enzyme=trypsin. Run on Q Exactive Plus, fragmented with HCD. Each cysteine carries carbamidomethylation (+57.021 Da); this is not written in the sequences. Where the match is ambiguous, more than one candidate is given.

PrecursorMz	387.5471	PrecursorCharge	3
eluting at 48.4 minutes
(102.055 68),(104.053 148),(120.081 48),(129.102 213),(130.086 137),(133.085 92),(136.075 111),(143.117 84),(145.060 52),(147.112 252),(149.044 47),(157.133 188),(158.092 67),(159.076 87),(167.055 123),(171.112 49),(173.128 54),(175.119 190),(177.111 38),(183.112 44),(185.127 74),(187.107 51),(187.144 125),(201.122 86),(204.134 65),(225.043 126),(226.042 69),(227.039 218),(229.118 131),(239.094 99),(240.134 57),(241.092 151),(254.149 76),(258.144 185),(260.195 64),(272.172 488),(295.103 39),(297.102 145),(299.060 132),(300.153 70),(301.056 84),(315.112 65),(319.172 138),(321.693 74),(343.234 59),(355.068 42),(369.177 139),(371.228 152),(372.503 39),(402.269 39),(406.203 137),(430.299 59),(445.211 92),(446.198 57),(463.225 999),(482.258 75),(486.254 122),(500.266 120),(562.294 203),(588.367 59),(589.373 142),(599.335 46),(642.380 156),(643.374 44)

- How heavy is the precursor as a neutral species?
  1159.619 Da, where the mass equals 3 times (m/z − 1.00728).

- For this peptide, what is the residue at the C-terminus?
  Arginine, symbol R.

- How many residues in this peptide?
  It contains 12 residues.

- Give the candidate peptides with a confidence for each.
  ISAVEVVGSGSR
Posterior probability: 99%
Also possible: nothing close

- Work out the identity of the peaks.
  102.055 E immonium, 158.092 y1-NH3, 173.128 a2, 175.119 y1, 183.112 b2-H2O, 201.122 b2, 240.134 int(SAV-H2O), 254.149 b3-H2O, 258.144 int(SAV), 300.153 int(AVE), 319.172 y3, 343.234 a4, 371.228 b4, 406.203 y4, 445.211 y5-H2O, 446.198 y5-NH3, 463.225 y5, 482.258 b5-H2O, 500.266 b5, 562.294 y6, 599.335 b6

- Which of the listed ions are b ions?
  b2, b4, b5 and b6.